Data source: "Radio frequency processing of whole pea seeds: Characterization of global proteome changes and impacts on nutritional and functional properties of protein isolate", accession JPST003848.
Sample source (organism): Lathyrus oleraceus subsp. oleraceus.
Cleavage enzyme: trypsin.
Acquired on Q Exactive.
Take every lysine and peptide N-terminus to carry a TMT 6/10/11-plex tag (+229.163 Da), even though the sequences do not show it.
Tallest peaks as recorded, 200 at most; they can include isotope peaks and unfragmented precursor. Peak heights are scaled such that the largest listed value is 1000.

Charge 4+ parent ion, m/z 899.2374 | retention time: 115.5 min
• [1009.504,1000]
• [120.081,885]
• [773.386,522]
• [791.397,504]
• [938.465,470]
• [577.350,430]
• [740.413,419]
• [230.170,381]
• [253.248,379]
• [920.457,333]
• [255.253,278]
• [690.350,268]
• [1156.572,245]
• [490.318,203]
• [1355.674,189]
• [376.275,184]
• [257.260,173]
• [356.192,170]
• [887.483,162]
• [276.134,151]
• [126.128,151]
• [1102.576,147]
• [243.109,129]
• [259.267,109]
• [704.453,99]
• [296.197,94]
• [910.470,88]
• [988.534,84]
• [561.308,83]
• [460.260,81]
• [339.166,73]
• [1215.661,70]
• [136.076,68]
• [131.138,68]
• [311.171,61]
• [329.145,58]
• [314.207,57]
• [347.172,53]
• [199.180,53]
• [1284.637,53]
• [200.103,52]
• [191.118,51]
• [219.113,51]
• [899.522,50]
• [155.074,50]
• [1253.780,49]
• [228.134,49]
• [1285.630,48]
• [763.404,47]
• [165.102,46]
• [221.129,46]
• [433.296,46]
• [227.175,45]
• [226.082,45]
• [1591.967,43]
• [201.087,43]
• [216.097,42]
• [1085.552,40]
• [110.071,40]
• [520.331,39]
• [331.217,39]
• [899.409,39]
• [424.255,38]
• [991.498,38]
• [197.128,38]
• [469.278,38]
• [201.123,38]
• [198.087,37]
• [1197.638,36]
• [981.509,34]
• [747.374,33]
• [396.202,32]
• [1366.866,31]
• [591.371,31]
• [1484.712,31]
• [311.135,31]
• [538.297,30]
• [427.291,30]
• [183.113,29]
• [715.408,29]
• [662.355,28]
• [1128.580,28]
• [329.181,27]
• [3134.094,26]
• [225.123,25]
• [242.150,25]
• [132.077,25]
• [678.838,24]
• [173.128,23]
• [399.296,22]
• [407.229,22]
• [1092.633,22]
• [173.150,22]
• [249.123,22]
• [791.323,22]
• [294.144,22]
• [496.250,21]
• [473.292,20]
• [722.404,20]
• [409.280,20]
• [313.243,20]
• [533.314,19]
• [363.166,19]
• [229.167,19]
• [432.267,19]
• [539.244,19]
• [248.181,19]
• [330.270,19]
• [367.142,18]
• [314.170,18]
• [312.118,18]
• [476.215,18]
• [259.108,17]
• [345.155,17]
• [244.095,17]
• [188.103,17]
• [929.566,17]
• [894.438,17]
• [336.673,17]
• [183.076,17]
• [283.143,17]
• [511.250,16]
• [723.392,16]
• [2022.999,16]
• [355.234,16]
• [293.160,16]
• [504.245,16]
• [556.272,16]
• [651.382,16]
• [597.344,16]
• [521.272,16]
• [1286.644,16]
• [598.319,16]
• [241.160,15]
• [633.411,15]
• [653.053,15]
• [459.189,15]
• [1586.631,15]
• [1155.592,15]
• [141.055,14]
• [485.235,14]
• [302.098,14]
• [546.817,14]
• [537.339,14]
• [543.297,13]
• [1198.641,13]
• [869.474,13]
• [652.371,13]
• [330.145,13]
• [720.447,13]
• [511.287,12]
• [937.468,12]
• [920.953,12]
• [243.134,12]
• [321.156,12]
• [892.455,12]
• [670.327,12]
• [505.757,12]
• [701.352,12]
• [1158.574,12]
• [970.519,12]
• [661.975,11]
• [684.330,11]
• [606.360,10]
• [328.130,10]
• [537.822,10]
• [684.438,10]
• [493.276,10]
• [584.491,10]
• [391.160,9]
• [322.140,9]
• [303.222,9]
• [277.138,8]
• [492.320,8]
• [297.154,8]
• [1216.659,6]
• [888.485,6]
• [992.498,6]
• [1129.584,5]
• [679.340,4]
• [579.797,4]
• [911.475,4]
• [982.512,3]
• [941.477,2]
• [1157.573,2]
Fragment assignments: 376.275 y1; 490.318 y2; 577.350 y3; 740.413 y4; 887.483 y5; 988.534 y6; 1102.576 y7; 1215.661 y8; 331.217 b1; 460.260 b2; 561.308 b3; 690.350 b4; 791.397 b5; 938.465 b6; 1009.504 b7; 1156.572 b8; 1284.637 b9; 1355.674 b10; 1484.712 b11; 473.292 y2-NH3; 722.404 y4-H2O; 723.392 y4-NH3; 869.474 y5-H2O; 970.519 y6-H2O; 1085.552 y7-NH3; 1197.638 y8-H2O; 543.297 b3-H2O; 773.386 b5-H2O; 920.457 b6-H2O; 991.498 b7-H2O; 303.222 a1; 432.267 a2; 533.314 a3; 662.355 a4; 763.404 a5; 910.470 a6; 981.509 a7; 1128.580 a8; 1198.641 precursor+++; 173.128 internal LS-CO; 183.076 internal AE-H2O; 183.113 internal LS-H2O; 188.103 internal NT-CO; 191.118 internal FA-CO; 198.087 internal NT-H2O; 199.180 internal LL-CO; 200.103 internal QA; 201.087 internal AE; 201.123 internal LS; 216.097 internal NT; 219.113 internal FA; 221.129 internal TF-CO; 225.123 internal EI-H2O; 227.175 internal LL; 228.134 internal IN; 242.150 internal QL; 243.109 internal NQ; 243.134 internal EI; 249.123 internal TF; 276.134 internal FQ; 296.197 internal LLS-H2O; 311.135 internal QAE-H2O; 311.171 internal INT-H2O; 314.170 internal AEI; 314.207 internal LLS; 329.145 internal QAE; 329.181 internal INT; 345.155 internal NTF-H2O; 347.172 internal AFQ; 355.234 internal QLL; 356.192 internal INQ; 363.166 internal NTF; 427.291 internal LLSL; 469.278 internal INQL; 476.215 internal FQAE; 485.235 internal EINQ; 120.081 immonium F; 136.076 immonium Y; 230.170 intact tag; 126.128 reporter; 131.138 reporter; 277.138 internal FQ isotope; 330.145 internal QAE isotope; 888.485 y5 isotope; 911.475 a6 isotope; 982.512 a7 isotope; 992.498 b7-H2O isotope; 1129.584 a8 isotope; 1157.573 b8 isotope; 1216.659 y8 isotope; 1285.630 b9 isotope; 1286.644 b9 2nd isotope
Peptide: TETETFAFQAEINQLLSLIINTFYSNK
Certainty: secure
Modifications: only the fixed ones
Calculated mass: 3592.9071 Da
Mass error: +3.7 ppm
Explained intensity: 77%
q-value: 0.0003
From protein: Histidine kinase/HSP90-like ATPase domain-containing protein (KIW84_054678, A0A9D5AIS4)
Neutral mass: 3592.920 Da
Residues whose order the peaks leave open: I12-I19
Probably co-isolated: TLFLPQYTDADFILVVLSGK, charge 3, m/z 900.19; its peaks: 433.296 y2; 520.331 y3; 591.371 b3; 633.411 y4; 704.453 b4; 929.566 b6; 1092.633 b7